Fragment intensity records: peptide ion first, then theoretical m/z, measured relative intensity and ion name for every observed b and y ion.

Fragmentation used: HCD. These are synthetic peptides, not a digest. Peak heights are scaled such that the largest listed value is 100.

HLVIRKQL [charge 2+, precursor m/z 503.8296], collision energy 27
132.102 3 y1
251.150 56 b2
350.219 8 b3
374.253 3 b6 2+
435.300 9 y7 2+
438.282 8 b7 2+
463.303 2 b4
544.357 4 y4
619.404 2 b5
657.441 19 y5
747.499 4 b6
756.509 100 y6
869.593 44 y7

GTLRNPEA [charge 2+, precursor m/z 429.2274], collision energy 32
159.076 11 b2
271.656 3 b5 2+
316.150 8 y3
320.182 12 b6 2+
384.704 3 b7 2+
428.262 18 b4
542.305 100 b5
586.294 12 y5
699.378 24 y6
768.400 11 b7

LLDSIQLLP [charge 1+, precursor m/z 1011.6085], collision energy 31
227.175 74 b2
342.202 47 b3
429.234 92 b4
542.318 68 b5
670.377 100 b6
783.461 74 b7

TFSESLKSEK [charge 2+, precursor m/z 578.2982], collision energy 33
147.113 10 y1
249.123 31 b2
276.155 1 y2
336.155 6 b3
363.187 11 y3
454.240 17 y8 2+
491.282 8 y4
527.774 18 y9 2+
604.366 7 y5
691.398 22 y6
820.441 14 y7
907.473 100 y8
1009.484 3 b9
1054.542 4 y9

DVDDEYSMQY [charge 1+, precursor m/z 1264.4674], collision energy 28
215.103 19 b2
310.140 29 y2
330.130 19 b3
441.180 17 y3
445.157 36 b4
528.212 16 y4
574.199 100 b5
691.276 27 y5
737.262 50 b6
824.294 52 b7
955.335 16 b8
1083.394 8 b9

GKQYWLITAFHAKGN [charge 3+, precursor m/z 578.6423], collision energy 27
133.061 20 y1
186.124 100 b2
190.082 7 y2
195.111 4 y4 2+
263.640 22 y5 2+
314.182 41 b3
318.177 21 y3
337.174 29 y6 2+
372.693 22 y7 2+
388.708 17 b6 2+
389.214 39 y4
423.217 52 y8 2+
445.250 7 b7 2+
477.246 21 b4
479.759 32 y9 2+
495.774 7 b8 2+
526.273 57 y5
531.293 4 b9 2+
536.301 33 y10 2+
629.341 57 y11 2+
663.325 18 b5
673.342 56 y6
708.875 5 b12 2+
710.872 83 y12 2+
744.379 38 y7
772.922 6 b13 2+
774.902 71 y13 2+
776.409 51 b6
801.433 7 b14 2+
845.426 91 y8
889.493 18 b7
958.510 37 y9
990.541 6 b8
1061.578 9 b9
1071.595 18 y10
1208.646 4 b10
1257.674 5 y11